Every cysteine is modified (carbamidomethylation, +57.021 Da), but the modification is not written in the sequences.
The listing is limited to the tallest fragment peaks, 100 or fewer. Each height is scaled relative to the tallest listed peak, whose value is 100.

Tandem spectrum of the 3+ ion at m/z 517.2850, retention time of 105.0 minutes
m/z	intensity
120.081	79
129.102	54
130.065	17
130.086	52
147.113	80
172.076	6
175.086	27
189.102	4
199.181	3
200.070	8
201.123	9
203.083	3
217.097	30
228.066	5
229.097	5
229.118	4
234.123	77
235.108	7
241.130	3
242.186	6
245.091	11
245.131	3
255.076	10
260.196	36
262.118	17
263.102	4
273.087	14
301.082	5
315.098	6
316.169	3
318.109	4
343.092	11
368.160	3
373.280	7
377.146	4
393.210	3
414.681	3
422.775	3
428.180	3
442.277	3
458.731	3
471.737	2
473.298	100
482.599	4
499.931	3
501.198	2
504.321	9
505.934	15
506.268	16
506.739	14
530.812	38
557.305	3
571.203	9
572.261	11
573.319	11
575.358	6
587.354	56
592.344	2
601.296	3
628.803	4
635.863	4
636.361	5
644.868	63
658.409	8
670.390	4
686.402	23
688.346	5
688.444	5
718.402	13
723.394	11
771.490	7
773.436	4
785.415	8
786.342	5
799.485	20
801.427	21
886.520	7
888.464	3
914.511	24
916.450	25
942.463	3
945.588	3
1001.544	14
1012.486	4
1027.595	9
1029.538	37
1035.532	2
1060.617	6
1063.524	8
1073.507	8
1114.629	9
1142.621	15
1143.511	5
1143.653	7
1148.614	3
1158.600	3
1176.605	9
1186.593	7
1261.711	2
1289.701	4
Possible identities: {"NFDLDTRIAMLLK": "99%"}
Mods: none | Molecular formula: C69H116N18O20S | Theoretical neutral mass: 1548.8334 Da | Backbone bonds with an ion: 12 of 12 | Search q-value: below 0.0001 | Species: Trichoplusia ni
Fragment ions: 473.30 y8++, 147.11 y1, 120.08 immonium F, 234.12 a2, 644.87 y11++, 587.35 y10++, 129.10 y1-H2O, 130.09 y1-NH3, 530.81 y9++, 260.20 y2, 262.12 b2, 718.40 y12++, 245.09 b2-NH3, 504.32 y4, 201.12 internal DL-CO, 235.11 internal FD-CO, 373.28 y3, 575.36 y5, 1060.62 y9, 242.19 y2-H2O, 636.36 y11-NH3++, 688.44 y6, 377.15 b3, 635.86 y11-H2O++, 263.10 internal FD, 229.12 internal DL, 316.17 internal IAM, 442.28 internal TRIA, 422.78 y7++, 203.08 internal AM, 245.13 internal ML, 945.59 y8

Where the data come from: Species of origin: Trichoplusia ni. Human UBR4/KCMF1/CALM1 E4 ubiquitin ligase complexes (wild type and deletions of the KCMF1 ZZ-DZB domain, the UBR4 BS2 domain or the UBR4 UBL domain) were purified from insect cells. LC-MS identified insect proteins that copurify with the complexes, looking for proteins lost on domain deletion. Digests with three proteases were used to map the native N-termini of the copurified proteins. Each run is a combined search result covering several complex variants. Proteins were digested with trypsin. These are HCD spectra acquired on Orbitrap Exploris 480.